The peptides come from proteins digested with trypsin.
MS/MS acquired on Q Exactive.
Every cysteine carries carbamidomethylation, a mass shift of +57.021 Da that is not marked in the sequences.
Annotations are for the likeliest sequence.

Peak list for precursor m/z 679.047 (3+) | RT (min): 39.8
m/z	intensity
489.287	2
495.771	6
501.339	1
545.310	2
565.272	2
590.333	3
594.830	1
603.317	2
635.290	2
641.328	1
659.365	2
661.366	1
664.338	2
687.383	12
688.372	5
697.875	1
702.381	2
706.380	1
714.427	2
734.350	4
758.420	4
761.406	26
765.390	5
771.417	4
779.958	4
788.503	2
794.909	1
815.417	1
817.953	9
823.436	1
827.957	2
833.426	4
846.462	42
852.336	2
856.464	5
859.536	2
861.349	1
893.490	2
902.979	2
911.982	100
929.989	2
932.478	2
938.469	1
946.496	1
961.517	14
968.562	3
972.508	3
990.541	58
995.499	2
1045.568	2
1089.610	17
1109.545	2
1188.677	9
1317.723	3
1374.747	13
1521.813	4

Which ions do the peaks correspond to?
495.771: y8++
545.310: y9++
565.272: y4
594.830: y10++
659.365: y11++
661.366: b6
664.338: y5
761.406: y13++
765.390: y6
817.953: y14++
846.462: y15++
893.490: y7
902.979: y16-H2O++
911.982: y16++
946.496: b9
961.517: y17++
990.541: y8
1045.568: b10
1089.610: y9
1188.677: y10
1317.723: y11
1374.747: y12
1521.813: y13

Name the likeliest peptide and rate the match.
IVMGLFGEVVPKTVENFR
Confidence: 90%

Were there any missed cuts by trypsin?
The enzyme failed to cut after K12, giving a count of 1.

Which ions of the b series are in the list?
b6, b9 and b10.